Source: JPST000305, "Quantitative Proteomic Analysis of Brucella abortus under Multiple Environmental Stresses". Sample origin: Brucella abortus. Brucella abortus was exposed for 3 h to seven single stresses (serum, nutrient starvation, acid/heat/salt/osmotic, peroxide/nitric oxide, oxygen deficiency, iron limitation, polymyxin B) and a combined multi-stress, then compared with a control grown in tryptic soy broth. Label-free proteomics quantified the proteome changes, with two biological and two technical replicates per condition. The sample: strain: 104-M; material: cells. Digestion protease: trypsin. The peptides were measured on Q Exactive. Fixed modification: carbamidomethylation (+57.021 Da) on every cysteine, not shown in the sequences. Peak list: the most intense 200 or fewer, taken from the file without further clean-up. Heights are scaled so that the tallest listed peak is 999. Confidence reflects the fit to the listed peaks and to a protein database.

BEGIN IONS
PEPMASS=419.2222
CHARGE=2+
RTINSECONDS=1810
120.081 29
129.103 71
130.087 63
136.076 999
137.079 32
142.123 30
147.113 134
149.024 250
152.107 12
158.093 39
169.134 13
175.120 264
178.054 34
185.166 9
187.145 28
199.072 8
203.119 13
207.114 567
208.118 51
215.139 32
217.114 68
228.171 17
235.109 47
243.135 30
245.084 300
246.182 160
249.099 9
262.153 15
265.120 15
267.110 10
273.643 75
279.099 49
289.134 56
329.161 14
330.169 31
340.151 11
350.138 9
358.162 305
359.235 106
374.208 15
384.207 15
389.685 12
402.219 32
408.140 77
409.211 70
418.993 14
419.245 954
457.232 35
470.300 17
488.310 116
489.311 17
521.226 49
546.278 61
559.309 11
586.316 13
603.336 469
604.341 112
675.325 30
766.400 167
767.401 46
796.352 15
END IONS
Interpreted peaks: 147.11 is y1 +K, 246.18 is y2 +V, 488.31 is y4 +EL, 603.34 is y5 +D, 766.40 is y6 +Y, 235.11 is b2 +AY, 350.14 is b3 +D, 129.10 is y1-H2O, 130.09 is y1-NH3, 228.17 is y2-H2O, 470.30 is y4-H2O, 586.32 is y5-NH3, 207.11 is a2, 215.14 is EL-CO internal, 243.14 is EL internal, 279.10 is YD internal, 340.15 is DEL-H2O internal, 358.16 is DEL internal, 408.14 is YDE internal, 457.23 is DELV internal, 521.23 is YDEL internal, 136.08 is immonium Y, 137.08 is immonium Y iso1, 208.12 is a2 iso1, 489.31 is y4 iso1, 604.34 is y5 iso1, 767.40 is y6 iso1
Peptide: AYDELVK
ID confidence: 99%
Modified residues: none; Monoisotopic mass: 836.4280 Da; Explained intensity: 58%; Cleavages seen: 5 of 6; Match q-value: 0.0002; Protein: Energy-dependent translational throttle protein EttA (ettA, Q57C54); Protein positions: 287-293; Precursor neutral mass: 836.430 Da; Residues whose order the peaks leave open: E4-L5